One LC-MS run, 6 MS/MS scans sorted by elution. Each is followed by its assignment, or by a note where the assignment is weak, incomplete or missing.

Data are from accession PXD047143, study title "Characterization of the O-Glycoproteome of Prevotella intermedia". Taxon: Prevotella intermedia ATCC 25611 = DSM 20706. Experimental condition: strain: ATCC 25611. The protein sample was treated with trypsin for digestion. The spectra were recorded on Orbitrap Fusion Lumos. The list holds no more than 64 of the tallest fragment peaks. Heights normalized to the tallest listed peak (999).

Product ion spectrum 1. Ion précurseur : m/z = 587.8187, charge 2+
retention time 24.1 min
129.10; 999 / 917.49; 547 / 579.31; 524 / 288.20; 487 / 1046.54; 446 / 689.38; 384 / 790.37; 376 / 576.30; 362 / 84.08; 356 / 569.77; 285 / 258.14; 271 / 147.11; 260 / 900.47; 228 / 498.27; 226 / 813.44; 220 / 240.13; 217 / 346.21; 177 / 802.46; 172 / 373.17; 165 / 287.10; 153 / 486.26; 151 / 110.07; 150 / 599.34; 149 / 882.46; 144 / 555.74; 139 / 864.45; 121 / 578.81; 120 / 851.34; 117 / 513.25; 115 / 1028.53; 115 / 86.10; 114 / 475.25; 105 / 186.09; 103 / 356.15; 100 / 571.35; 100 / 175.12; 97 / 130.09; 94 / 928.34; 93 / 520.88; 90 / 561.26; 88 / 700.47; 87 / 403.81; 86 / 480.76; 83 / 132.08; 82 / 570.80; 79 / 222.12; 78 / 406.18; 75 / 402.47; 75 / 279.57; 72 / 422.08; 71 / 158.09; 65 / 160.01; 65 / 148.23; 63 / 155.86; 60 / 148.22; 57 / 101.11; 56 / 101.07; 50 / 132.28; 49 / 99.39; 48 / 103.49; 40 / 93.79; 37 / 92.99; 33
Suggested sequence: KEDILTEAQK [99%]
Bonds covered: 9 of 9 | Order taken from the database: none
What each peak is: 147.11 y(1); 346.21 y(3); 475.25 y(4); 576.30 y(5); 689.38 y(6); 802.46 y(7); 917.49 y(8); 1046.54 y(9); 258.14 b(2); 373.17 b(3); 486.26 b(4); 599.34 b(5); 900.47 b(8); 1028.53 b(9); 129.10 y(1)-H2O; 130.09 y(1)-NH3; 240.13 b(2)-H2O; 356.15 b(3)-NH3; 882.46 b(8)-H2O; 101.11 a(1); 571.35 a(5); 578.81 p-H2O^2+; 579.31 p-NH3^2+; 84.08 K-NH3 immonium; 86.10 L/I immonium; 101.07 Q immonium

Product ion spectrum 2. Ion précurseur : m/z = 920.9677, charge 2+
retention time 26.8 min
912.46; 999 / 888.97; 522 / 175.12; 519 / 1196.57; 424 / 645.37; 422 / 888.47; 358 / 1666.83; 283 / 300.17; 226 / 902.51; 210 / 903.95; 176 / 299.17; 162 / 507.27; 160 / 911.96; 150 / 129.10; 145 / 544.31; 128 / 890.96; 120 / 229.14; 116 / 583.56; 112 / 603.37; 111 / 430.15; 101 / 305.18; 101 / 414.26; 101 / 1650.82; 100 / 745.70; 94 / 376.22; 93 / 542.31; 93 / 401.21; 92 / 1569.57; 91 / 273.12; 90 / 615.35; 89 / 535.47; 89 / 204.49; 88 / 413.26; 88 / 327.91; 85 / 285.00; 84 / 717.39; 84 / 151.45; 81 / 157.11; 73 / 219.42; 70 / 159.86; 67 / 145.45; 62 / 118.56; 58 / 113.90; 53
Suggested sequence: RLGYIYNSNDNLKDR [60%]
What each peak is: 175.12 y(1); 645.37 y(5); 603.37 b(5); 1196.57 b(10); 1666.83 b(14); 157.11 y(1)-H2O; 273.12 y(2)-NH3; 401.21 y(3)-NH3; 911.96 p-H2O^2+; 912.46 p-NH3^2+

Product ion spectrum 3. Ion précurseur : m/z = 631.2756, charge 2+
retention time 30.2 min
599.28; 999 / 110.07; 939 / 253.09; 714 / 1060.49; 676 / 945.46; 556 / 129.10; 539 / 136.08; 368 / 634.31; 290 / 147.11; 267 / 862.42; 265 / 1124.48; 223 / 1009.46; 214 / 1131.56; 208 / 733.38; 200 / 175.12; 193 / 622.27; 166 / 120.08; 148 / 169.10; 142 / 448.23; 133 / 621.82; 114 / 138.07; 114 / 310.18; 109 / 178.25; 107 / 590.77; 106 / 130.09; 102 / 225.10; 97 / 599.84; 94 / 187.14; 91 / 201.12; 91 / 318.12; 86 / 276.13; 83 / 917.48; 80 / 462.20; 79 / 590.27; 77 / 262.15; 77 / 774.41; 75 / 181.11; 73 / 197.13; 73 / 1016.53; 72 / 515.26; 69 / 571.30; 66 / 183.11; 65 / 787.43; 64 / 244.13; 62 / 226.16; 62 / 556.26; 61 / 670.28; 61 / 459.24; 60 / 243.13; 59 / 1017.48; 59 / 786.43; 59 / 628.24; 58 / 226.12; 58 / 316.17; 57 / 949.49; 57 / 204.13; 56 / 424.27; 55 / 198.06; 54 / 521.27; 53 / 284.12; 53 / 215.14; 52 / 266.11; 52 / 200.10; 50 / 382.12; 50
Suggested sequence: HDM(+15.99)EVWAAMR [99%]
Bonds covered: 7 of 9 | Order taken from the database: A7-M9
What each peak is: 175.12 y(1); 448.23 y(4); 634.31 y(5); 733.38 y(6); 862.42 y(7); 1009.46 y(8); 1124.48 y(9); 253.09 b(2); 628.24 b(5); 945.46 y(8)-CH4SO; 1060.49 y(9)-CH4SO; 382.12 b(3)-H2O; 225.10 a(2); 599.28 p-CH4SO^2+; 622.27 p-H2O^2+; 110.07 H immonium

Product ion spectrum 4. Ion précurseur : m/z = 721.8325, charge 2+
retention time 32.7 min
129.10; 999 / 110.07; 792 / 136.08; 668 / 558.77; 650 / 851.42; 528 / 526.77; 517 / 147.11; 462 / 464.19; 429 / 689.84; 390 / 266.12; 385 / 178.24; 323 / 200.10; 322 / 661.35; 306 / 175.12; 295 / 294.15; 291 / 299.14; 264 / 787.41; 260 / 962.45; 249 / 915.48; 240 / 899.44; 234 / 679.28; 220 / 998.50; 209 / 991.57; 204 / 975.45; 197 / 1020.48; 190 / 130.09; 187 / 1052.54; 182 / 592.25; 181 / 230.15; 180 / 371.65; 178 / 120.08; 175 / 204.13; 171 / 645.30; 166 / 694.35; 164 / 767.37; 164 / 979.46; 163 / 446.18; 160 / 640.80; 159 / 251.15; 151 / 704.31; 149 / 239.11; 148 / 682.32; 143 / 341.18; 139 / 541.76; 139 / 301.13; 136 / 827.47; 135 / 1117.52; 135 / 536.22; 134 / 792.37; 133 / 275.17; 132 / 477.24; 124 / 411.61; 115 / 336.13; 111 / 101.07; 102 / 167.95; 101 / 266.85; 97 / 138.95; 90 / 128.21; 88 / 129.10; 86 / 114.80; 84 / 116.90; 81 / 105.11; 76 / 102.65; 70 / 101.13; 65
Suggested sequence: YYHQSILDEM(+15.99)K [99%]
Bonds covered: 8 of 10 | Protein match: UDP-N-acetylglucosamine--N-acetylmuramyl-(pentapeptide) pyrophosphoryl-undecaprenol N-acetylglucosamine transferase (murG, A0A2D3L7Q5) | Residues: 232-242 | Organism: Prevotella intermedia | Order taken from the database: L7-D8
What each peak is: 147.11 y(1); 294.15 y(2); 851.42 y(7); 558.77 y(9)^2+; 464.19 b(3); 592.25 b(4); 679.28 b(5); 792.37 b(6); 1020.48 b(8); 129.10 y(1)-H2O; 130.09 y(1)-NH3; 230.15 y(2)-CH4SO; 787.41 y(7)-CH4SO; 915.48 y(8)-CH4SO; 962.45 y(8)-NH3; 1052.54 y(9)-CH4SO; 526.77 y(9)-CH4SO^2+; 446.18 b(3)-H2O; 299.14 a(2); 689.84 p-CH4SO^2+; 101.07 Q immonium; 110.07 H immonium; 136.08 Y immonium
Likely co-fragmented peptide: AAGLYHNTAVVFEKDGTIAGK (3+), giving 200.10 b(3); 204.13 y(2); 275.17 y(3); 661.35 y(7); 998.50 b(10)

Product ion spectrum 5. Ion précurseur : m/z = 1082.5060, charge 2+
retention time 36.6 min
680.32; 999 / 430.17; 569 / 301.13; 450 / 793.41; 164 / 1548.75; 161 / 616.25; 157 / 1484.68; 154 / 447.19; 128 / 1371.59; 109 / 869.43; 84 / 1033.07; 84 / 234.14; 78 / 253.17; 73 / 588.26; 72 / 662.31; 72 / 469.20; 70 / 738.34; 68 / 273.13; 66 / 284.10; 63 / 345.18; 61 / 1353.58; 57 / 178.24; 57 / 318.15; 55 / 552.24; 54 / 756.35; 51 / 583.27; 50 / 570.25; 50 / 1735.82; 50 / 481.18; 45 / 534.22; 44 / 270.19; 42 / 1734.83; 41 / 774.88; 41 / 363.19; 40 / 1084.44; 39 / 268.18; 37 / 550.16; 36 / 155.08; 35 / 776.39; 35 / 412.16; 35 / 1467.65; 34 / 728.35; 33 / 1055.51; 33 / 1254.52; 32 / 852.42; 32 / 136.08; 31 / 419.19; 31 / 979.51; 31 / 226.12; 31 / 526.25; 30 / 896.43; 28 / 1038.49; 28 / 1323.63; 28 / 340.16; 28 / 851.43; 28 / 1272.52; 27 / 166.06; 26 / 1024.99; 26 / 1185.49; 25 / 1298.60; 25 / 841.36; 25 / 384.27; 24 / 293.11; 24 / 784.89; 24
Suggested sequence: YHEWPQNETSVIPGYESK [99%]
Bonds covered: 13 of 17 | Order taken from the database: Y1-H2, P5-Q6, N7-E8, S17-K18
What each peak is: 234.14 y(2); 363.19 y(3); 526.25 y(4); 583.27 y(5); 680.32 y(6); 793.41 y(7); 979.51 y(9); 1323.63 y(12); 1548.75 y(14); 774.88 y(14)^2+; 1734.83 y(15); 301.13 b(2); 430.17 b(3); 616.25 b(4); 841.36 b(6); 1084.44 b(8); 1185.49 b(9); 1272.52 b(10); 1371.59 b(11); 1484.68 b(12); 345.18 y(3)-H2O; 776.39 y(7)-NH3; 412.16 b(3)-H2O; 1254.52 b(10)-H2O; 1353.58 b(11)-H2O; 1467.65 b(12)-NH3; 273.13 a(2); 588.26 a(4); 155.08 int(PG); 226.12 int(PQ); 293.11 int(YE); 318.15 int(PGY); 340.16 int(PQN); 447.19 int(PGYE); 469.20 int(PQNE); 534.22 int(PGYES); 570.25 int(PQNET); 136.08 Y immonium; 1735.82 y(15) isotope

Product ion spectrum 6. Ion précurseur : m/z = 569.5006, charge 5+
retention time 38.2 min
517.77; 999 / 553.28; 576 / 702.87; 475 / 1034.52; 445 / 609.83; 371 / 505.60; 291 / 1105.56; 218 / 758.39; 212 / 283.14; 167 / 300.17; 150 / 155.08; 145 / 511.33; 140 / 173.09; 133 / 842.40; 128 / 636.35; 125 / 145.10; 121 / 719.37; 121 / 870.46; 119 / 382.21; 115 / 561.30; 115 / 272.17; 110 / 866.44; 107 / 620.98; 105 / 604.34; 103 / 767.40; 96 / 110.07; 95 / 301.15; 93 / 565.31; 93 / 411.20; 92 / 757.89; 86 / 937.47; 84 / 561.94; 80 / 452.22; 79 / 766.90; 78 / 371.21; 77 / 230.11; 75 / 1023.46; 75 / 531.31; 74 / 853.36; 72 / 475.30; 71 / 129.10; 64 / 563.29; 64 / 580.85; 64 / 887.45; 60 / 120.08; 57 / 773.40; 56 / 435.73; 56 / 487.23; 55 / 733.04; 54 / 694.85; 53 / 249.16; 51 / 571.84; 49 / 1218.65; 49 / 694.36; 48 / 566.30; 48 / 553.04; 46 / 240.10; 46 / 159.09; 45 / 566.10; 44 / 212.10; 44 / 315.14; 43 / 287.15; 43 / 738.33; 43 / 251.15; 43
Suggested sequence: RAGLLHDIGKVPDEETELPHALYGGR [90%]
Bonds covered: 10 of 25 | Protein match: Ribonuclease Y (rny, A0A2M8TSH2) | Residues: 355-380 | Organism: Prevotella intermedia | Order taken from the database: R1-L5, H6-D7, I8-K10, P12-E17, Y23-R26
What each peak is: 452.22 y(4); 565.31 y(5); 636.35 y(6); 773.40 y(7); 870.46 y(8); 435.73 y(8)^2+; 842.40 y(15)^2+; 561.94 y(15)^3+; 694.36 y(19)^3+; 511.33 b(5); 382.21 b(7)^2+; 531.31 b(10)^2+; 580.85 b(11)^2+; 620.98 b(17)^3+; 571.84 b(11)-H2O^2+; 566.10 p-NH3^5+; 110.07 H immonium; 566.30 p-NH3^5+ isotope
Likely co-fragmented peptide: ATQWLAPAFDEATRK (3+), giving 173.09 b(2); 301.15 b(3); 475.30 y(4); 487.23 b(4); 604.34 y(5); 719.37 y(6); 866.44 y(7); 937.47 y(8); 1034.52 y(9); 1105.56 y(10); 1218.65 y(11)